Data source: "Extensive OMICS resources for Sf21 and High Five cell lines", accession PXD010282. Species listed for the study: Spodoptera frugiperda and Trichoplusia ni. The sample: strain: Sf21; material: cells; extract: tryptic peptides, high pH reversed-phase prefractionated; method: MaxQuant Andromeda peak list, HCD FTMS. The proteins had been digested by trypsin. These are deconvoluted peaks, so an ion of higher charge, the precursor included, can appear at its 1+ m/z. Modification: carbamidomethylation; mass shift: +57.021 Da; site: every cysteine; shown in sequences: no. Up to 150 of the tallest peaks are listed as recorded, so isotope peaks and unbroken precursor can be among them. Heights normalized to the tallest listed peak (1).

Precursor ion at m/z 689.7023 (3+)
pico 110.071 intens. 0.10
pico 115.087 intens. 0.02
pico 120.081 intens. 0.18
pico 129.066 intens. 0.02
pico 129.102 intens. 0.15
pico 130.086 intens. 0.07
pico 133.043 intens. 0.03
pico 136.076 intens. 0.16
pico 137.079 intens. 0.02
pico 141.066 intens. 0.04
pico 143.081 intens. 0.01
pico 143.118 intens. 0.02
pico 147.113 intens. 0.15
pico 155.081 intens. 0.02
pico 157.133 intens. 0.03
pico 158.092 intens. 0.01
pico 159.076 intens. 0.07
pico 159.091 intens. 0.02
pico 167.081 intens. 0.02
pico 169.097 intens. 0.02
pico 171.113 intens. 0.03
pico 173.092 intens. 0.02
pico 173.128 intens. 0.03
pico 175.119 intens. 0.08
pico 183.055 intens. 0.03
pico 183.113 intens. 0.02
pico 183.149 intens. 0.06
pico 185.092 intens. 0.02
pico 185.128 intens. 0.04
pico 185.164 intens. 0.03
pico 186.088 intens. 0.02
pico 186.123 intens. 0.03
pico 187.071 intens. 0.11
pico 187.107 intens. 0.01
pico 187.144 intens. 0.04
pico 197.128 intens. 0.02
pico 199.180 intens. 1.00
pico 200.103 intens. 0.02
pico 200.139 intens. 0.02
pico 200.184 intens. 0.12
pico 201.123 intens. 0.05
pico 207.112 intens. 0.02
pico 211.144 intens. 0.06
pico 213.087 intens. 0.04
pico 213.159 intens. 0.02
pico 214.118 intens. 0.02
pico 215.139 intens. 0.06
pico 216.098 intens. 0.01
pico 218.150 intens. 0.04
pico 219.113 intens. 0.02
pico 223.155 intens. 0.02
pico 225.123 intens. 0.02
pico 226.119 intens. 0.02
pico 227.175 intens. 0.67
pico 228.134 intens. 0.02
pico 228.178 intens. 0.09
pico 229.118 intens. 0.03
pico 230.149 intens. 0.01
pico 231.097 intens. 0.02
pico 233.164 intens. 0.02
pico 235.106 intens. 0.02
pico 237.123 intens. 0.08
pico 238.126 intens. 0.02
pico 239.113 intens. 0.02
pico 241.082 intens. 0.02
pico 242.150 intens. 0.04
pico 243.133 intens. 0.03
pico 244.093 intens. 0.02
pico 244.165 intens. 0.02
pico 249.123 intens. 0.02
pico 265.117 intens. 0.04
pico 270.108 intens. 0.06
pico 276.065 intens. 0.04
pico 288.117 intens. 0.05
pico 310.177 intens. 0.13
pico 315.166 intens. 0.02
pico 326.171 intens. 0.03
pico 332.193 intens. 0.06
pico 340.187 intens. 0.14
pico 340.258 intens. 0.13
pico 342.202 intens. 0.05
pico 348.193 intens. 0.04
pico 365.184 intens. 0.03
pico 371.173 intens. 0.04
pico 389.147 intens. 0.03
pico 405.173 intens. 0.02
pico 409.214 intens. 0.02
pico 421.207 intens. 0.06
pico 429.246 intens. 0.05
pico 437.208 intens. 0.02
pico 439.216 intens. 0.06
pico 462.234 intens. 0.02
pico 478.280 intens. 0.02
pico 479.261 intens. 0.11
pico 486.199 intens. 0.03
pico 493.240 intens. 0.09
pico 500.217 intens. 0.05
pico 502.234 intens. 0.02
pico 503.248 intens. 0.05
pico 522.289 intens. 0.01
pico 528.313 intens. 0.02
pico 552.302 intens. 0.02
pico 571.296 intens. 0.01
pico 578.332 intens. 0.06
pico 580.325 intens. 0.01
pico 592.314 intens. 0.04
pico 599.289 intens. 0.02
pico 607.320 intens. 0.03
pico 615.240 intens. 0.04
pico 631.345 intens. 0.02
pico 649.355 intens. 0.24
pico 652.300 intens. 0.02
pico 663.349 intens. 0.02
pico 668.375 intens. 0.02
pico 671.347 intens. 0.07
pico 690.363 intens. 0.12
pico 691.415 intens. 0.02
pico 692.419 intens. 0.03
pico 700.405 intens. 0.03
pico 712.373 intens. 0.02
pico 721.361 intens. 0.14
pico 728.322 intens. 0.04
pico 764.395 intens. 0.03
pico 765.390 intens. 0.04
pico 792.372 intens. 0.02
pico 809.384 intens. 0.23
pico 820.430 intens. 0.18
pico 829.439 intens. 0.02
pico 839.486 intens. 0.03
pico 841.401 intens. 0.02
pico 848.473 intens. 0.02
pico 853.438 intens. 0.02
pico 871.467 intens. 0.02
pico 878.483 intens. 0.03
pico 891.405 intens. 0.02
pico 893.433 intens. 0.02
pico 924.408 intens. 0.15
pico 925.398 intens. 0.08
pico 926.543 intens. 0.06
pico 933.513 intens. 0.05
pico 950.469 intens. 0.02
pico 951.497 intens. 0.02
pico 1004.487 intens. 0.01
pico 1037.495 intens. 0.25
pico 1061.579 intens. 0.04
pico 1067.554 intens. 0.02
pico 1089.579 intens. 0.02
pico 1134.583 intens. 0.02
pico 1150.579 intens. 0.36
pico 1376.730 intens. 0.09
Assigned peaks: 147.113 is y1; 365.184 is y3; 493.240 is y5; 592.314 is y6; 663.349 is y7; 764.395 is y8; 893.433 is y9; 1134.583 is y11; 219.113 is b4(2+); 607.320 is b6; 721.361 is b7; 820.430 is b8; 933.513 is b9; 1061.579 is b10; 129.102 is y1-H2O; 130.086 is y1-NH3; 230.149 is y2-CH4SO; 429.246 is y5-CH4SO; 528.313 is y6-CH4SO; 829.439 is y9-CH4SO; 522.289 is b10-H2O(2+); 223.155 is a2; 110.071 is immonium H
Putative peptide: HLADGLNVIQLETAVGAAM[Oxidation]K
Certainty: 90%
PTMs: oxidation on M19; Chemical formula: C89H151N25O29S; Calculated monoisotopic mass: 2066.0830 Da; Bonds covered: 13 of 19; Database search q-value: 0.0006; Residues the ladder does not order: H1-D4, G5-L6, G16-A17, A18-M19